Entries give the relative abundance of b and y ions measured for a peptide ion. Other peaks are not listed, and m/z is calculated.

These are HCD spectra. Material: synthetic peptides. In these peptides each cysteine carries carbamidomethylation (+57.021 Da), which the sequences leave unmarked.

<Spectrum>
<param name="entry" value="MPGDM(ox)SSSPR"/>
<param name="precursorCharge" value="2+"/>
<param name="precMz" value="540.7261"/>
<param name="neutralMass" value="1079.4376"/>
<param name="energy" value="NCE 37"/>
<mz>175.119 229.101 272.172 286.122 340.655 359.204 401.149 446.236 475.206 533.268 680.303 795.330 852.352 949.404</mz>
<height>5 3 8 2 1 7 2 10 100 23 10 8 33 14</height>
<ion>"y1" "b2" "y2" "b3" "y6(2+)" "y3" "b4" "y4" "y9(2+)" "y5" "y6" "y7" "y8" "y9"</ion>
</Spectrum>

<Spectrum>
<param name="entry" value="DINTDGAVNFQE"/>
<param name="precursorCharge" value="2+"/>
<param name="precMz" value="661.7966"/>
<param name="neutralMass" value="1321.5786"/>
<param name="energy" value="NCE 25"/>
<mz>148.060 229.118 276.119 343.161 423.187 444.209 537.230 559.236 636.299 687.294 786.363 900.406</mz>
<height>100 31 42 22 24 19 18 15 11 20 17 19</height>
<ion>"y1" "b2" "y2" "b3" "y3" "b4" "y4" "b5" "y5" "b7" "b8" "b9"</ion>
</Spectrum>

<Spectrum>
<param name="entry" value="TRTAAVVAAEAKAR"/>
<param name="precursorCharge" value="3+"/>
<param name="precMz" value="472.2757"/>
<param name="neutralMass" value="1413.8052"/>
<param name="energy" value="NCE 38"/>
<mz>175.119 223.148 246.156 251.143 258.156 287.669 300.677 323.188 350.211 358.706 359.204 374.251 385.730 408.240 430.241 445.288 501.278 574.331 600.346 645.368 699.415 716.405 770.452 815.473 841.489 970.532</mz>
<height>21 4 10 1 2 2 4 10 4 7 3 12 2 2 6 41 61 34 100 44 30 49 9 10 3 1</height>
<ion>"y1" "y4(2+)" "y2" "b5(2+)" "b2" "y5(2+)" "b6(2+)" "y6(2+)" "b7(2+)" "y7(2+)" "b3" "y3" "b8(2+)" "y8(2+)" "b4" "y4" "b5" "y5" "b6" "y6" "b7" "y7" "b8" "y8" "b9" "b10"</ion>
</Spectrum>

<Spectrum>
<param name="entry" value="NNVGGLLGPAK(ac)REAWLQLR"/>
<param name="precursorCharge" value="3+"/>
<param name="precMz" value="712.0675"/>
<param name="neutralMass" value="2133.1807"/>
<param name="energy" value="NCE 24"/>
<mz>229.093 328.162 555.289 668.373 705.404 733.915 790.457 846.999 875.510 904.021 953.555</mz>
<height>19 13 1 2 9 33 23 5 16 100 29</height>
<ion>"b2" "b3" "b6" "b7" "y11(2+)" "y12(2+)" "y13(2+)" "y14(2+)" "y15(2+)" "y16(2+)" "y17(2+)"</ion>
</Spectrum>